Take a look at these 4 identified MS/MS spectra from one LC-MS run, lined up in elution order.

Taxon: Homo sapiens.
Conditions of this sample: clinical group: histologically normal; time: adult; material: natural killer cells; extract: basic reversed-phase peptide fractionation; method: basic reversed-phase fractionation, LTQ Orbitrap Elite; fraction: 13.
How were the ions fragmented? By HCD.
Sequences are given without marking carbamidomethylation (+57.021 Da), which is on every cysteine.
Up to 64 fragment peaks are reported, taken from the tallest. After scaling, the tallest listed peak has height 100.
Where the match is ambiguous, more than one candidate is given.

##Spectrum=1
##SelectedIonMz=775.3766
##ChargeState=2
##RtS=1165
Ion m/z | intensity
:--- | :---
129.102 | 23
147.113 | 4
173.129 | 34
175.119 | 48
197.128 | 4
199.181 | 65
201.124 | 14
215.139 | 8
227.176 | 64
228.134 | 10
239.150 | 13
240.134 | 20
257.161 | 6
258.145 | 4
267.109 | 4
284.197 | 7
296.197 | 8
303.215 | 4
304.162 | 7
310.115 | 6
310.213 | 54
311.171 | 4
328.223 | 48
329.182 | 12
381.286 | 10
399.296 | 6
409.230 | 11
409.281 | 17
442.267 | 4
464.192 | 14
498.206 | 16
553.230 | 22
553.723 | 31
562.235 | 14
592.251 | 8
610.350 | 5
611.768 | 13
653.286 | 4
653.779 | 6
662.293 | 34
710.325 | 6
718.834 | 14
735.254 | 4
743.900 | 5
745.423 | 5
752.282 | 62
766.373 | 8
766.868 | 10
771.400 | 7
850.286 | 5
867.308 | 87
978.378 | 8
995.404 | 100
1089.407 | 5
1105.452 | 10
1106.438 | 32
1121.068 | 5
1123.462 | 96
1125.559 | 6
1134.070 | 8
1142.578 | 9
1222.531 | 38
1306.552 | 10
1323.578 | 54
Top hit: LLTVQKDCQCER [99%]
Ions assigned: int(TV-CO) 173.129 | y1 175.119 | int(LT-H2O) 197.128 | a2 199.181 | int(TV) 201.124 | int(LT) 215.139 | b2 227.176 | int(VQ) 228.134 | int(QK) 257.161 | y2 304.162 | b3-H2O 310.213 | int(TVQ-H2O) 311.171 | b3 328.223 | int(TVQ) 329.182 | b4-H2O 409.281 | int(LTVQ) 442.267 | y3 464.192 | y7++ 498.206 | y8-H2O++ 553.230 | y8-NH3++ 553.723 | y8++ 562.235 | y4 592.251 | y9++ 611.768 | y10-H2O++ 653.286 | y10-NH3++ 653.779 | y10++ 662.293 | y11-NH3++ 710.325 | y11++ 718.834 | y5-NH3 735.254 | y5 752.282 | prec-H2O++ 766.373 | prec-NH3++ 766.868 | y6-NH3 850.286 | y6 867.308 | y7-NH3 978.378 | y7 995.404 | y8-H2O 1105.452 | y8-NH3 1106.438 | y8 1123.462 | y9 1222.531 | y10-NH3 1306.552 | y10 1323.578

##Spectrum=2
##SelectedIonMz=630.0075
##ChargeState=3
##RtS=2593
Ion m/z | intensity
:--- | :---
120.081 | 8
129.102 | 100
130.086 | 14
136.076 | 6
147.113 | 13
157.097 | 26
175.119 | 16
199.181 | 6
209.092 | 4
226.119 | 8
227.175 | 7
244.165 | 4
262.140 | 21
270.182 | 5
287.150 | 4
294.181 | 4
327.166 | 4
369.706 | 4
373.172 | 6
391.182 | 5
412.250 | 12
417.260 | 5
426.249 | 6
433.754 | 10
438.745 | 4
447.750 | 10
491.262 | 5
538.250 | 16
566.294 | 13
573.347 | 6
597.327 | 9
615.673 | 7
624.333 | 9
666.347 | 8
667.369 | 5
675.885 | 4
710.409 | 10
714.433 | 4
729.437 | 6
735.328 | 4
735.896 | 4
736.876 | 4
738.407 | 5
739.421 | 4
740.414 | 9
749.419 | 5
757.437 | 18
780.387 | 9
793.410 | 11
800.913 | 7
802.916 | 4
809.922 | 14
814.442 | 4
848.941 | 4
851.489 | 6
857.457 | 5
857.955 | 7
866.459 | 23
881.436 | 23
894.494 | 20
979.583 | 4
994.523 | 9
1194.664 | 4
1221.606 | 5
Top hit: (+43.01)-ILFRPSHLTNKFEDK [99%]
Ions assigned: F immonium 120.081 | a1 129.102 | y1-NH3 130.086 | y1 147.113 | b1 157.097 | y2 262.140 | b2 270.182 | y3-H2O 373.172 | y3 391.182 | int(LFR) 417.260 | b7-H2O++ 438.745 | b7++ 447.750 | y12+++ 491.262 | y4 538.250 | y9++ 566.294 | b4 573.347 | prec-NH3+++ 624.333 | y5 666.347 | b11-NH3++ 667.369 | b11++ 675.885 | a6 729.437 | b6-H2O 739.421 | b6-NH3 740.414 | b12++ 749.419 | b6 757.437 | y6 780.387 | y13-H2O++ 800.913 | y13++ 809.922 | y14-H2O++ 857.457 | y14-NH3++ 857.955 | y14++ 866.459 | y7 881.436 | b7 894.494 | y8 994.523

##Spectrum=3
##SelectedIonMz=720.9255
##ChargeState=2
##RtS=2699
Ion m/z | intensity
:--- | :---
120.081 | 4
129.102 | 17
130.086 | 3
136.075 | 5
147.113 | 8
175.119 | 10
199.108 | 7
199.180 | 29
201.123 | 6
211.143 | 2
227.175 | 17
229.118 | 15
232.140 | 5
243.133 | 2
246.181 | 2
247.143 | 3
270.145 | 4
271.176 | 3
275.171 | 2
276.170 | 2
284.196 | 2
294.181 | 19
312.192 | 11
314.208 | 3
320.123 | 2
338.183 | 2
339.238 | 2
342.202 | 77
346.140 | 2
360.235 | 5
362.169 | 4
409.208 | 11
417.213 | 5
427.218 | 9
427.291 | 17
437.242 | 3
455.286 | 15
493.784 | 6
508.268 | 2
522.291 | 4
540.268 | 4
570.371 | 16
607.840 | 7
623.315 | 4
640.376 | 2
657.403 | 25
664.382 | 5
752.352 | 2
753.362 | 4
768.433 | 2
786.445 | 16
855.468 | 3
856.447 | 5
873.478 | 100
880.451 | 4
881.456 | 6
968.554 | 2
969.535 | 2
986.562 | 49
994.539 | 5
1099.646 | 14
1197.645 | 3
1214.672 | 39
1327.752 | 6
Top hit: ILDLISESPIKGR [99%]
Ions assigned: y1 175.119 | a2 199.180 | int(IS) 201.123 | int(PI) 211.143 | b2 227.175 | int(LD) 229.118 | y2 232.140 | a3 314.208 | int(PIK) 339.238 | b3 342.202 | y3 360.235 | int(ESPI) 427.218 | a4 427.291 | y8++ 437.242 | b4 455.286 | y9++ 493.784 | y5 570.371 | y11++ 607.840 | y6-NH3 640.376 | y6 657.403 | y12++ 664.382 | y7-H2O 768.433 | y7 786.445 | y8-H2O 855.468 | y8-NH3 856.447 | y8 873.478 | y9-H2O 968.554 | y9-NH3 969.535 | y9 986.562 | y10 1099.646 | y11-NH3 1197.645 | y11 1214.672 | y12 1327.752

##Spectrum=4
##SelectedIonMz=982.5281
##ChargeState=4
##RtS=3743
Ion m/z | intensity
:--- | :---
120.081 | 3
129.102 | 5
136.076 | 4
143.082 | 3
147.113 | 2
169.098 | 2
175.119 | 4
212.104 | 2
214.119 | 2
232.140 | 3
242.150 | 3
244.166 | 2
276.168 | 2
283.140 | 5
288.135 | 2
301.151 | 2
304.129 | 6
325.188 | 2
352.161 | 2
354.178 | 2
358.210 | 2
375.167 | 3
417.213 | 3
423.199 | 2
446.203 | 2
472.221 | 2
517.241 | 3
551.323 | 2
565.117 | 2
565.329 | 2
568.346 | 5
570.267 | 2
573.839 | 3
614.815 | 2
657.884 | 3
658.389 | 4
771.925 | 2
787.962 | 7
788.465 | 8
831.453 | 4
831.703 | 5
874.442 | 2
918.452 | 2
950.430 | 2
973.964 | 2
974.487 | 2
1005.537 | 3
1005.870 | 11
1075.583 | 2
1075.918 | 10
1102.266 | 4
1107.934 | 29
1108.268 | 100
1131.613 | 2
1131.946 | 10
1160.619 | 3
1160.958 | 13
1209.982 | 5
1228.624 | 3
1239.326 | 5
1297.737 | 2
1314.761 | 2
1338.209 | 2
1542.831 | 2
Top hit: AAASFSAPPIPSRPGPQSVFANSDLFPAPPQIPSRPVR [90%]
Ions assigned: F immonium 120.081 | b2 143.082 | y1 175.119 | b3 214.119 | b4-H2O 283.140 | b4 301.151 | int(LFP) 358.210 | b6-H2O 517.241 | y10-NH3++ 565.329 | y10++ 573.839 | y12++ 657.884 | y12++ isotope 658.389 | y14++ 787.962 | y14++ isotope 788.465 | y28+++ 1005.537 | y28+++ isotope 1005.870 | y30+++ 1075.583 | y31+++ 1107.934 | y31+++ isotope 1108.268 | y32+++ 1131.613 | y33+++ 1160.619 | y12-NH3 1297.737 | y12 1314.761